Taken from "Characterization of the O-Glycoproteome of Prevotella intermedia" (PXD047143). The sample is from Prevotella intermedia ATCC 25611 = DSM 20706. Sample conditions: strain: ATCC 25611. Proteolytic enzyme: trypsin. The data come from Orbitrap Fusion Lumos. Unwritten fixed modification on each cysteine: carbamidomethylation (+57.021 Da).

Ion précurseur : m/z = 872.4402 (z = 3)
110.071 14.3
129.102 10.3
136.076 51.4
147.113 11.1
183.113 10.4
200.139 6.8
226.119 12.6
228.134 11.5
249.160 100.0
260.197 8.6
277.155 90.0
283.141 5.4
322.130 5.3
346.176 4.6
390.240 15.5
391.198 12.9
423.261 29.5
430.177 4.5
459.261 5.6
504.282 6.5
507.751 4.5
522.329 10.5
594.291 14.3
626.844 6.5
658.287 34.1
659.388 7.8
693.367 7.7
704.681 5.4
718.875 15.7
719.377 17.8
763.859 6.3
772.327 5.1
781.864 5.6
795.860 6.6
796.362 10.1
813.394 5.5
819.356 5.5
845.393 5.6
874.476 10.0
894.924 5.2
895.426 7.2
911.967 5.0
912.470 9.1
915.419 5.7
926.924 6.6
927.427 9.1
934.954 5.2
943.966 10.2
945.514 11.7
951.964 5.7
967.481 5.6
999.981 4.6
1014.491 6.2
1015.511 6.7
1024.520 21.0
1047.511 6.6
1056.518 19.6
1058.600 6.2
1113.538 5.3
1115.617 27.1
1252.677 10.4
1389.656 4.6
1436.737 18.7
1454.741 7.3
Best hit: IYLNPQGM[+15.9949]LDW[+15.9949]HGLASQHVYLK - medium, 70%
Observed mass: 2614.299 Da
Marked peaks:
110.071 14.3 <imm. H>
129.102 10.3 <y1-H2O>
136.076 51.4 <imm. Y>
147.113 11.1 <y1>
183.113 10.4 <?>
200.139 6.8 <internal LN-CO>
226.119 12.6 <internal PQ>
228.134 11.5 <internal LN>
249.160 100.0 <a2>
260.197 8.6 <y2>
277.155 90.0 <b2>
283.141 5.4 <internal PQG>
322.130 5.3 <?>
346.176 4.6 <?>
390.240 15.5 <b3>
391.198 12.9 <internal YLN>
423.261 29.5 <y3>
430.177 4.5 <internal PQGM[+15.9949]>
459.261 5.6 <?>
504.282 6.5 <b4>
507.751 4.5 <?>
522.329 10.5 <y4>
594.291 14.3 <?>
626.844 6.5 <y11 2+>
658.287 34.1 <internal PQGM[+15.9949]LD>
659.388 7.8 <y5>
693.367 7.7 <?>
704.681 5.4 <?>
718.875 15.7 <y12-H2O 2+>
719.377 17.8 <y12-H2O 2+ M+1>
763.859 6.3 <?>
772.327 5.1 <?>
781.864 5.6 <?>
795.860 6.6 <?>
796.362 10.1 <?>
813.394 5.5 <?>
819.356 5.5 <?>
845.393 5.6 <?>
874.476 10.0 <y7>
894.924 5.2 <?>
895.426 7.2 <?>
911.967 5.0 <y16-CH4SO 2+>
912.470 9.1 <y16-CH4SO 2+ M+1>
915.419 5.7 <?>
926.924 6.6 <?>
927.427 9.1 <?>
934.954 5.2 <y16-H2O 2+>
943.966 10.2 <y16 2+>
945.514 11.7 <y8>
951.964 5.7 <?>
967.481 5.6 <?>
999.981 4.6 <?>
1014.491 6.2 <?>
1015.511 6.7 <?>
1024.520 21.0 <y18-CH4SO 2+>
1047.511 6.6 <?>
1056.518 19.6 <y18 2+>
1058.600 6.2 <y9>
1113.538 5.3 <y19 2+>
1115.617 27.1 <y10>
1252.677 10.4 <y11>
1389.656 4.6 <?>
1436.737 18.7 <y12-H2O>
1454.741 7.3 <?>